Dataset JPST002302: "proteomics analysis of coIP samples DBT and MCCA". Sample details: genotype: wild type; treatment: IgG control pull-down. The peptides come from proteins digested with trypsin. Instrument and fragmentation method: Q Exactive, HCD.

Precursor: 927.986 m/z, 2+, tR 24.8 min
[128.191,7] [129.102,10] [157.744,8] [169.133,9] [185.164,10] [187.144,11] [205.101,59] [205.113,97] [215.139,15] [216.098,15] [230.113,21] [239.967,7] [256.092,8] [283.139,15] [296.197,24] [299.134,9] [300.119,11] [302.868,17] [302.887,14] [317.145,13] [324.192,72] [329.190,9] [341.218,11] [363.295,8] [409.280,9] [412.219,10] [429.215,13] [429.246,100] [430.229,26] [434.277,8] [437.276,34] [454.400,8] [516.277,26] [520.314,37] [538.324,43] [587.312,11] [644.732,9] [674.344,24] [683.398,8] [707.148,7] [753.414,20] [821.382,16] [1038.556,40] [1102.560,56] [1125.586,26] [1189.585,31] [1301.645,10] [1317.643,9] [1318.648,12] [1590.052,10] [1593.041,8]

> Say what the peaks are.
129.102 -> y1-H2O, 187.144 -> int(LT-CO), 215.139 -> int(LT), 216.098 -> int(QS), 230.113 -> int(TQ), 283.139 -> int(PGQ), 296.197 -> a3, 299.134 -> int(TQS-H2O), 317.145 -> int(TQS), 324.192 -> b3, 409.280 -> a4, 412.219 -> y4-NH3, 429.215 -> int(PAIM(ox)), 429.246 -> y4, 430.229 -> int(LTQS), 437.276 -> b4, 516.277 -> y5, 520.314 -> b5-H2O, 538.324 -> b5, 587.312 -> y6, 674.344 -> y7, 753.414 -> b7, 821.382 -> y8, 1038.556 -> y11-CH4SO, 1102.560 -> y11, 1125.586 -> y12-CH4SO, 1189.585 -> y12, 1317.643 -> y13, 1318.648 -> y13 iso1

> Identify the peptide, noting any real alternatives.
(pyro)-QIVLTQSPAIM(ox)SASPGQK
Confidence: 99%

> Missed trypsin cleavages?
Zero.